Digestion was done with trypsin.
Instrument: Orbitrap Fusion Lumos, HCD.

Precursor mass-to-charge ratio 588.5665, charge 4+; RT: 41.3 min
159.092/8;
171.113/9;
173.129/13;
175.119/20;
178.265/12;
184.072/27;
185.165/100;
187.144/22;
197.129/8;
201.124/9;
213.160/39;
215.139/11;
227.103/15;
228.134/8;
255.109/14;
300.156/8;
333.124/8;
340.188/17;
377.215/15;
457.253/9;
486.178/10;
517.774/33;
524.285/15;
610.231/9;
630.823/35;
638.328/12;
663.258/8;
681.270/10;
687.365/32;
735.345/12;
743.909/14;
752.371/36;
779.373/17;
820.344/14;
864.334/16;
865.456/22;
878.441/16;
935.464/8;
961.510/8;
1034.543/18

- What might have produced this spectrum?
  RGKDPTEHIPEIILNNFTTR
Match probability: 99%

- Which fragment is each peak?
  752.371 (y6); 630.823 (b11++); 517.774 (b9++); 687.365 (b12++); 865.456 (y7); 175.119 (y1); 1034.543 (b9); 340.188 (int. IPE); 377.215 (y3); 524.285 (y4); 743.909 (b13++); 638.328 (y5); 735.345 (y6-NH3); 457.253 (b4); 961.510 (y8-NH3)

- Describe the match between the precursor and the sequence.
  Against the calculated m/z of 588.5671, the error is -1.0 ppm.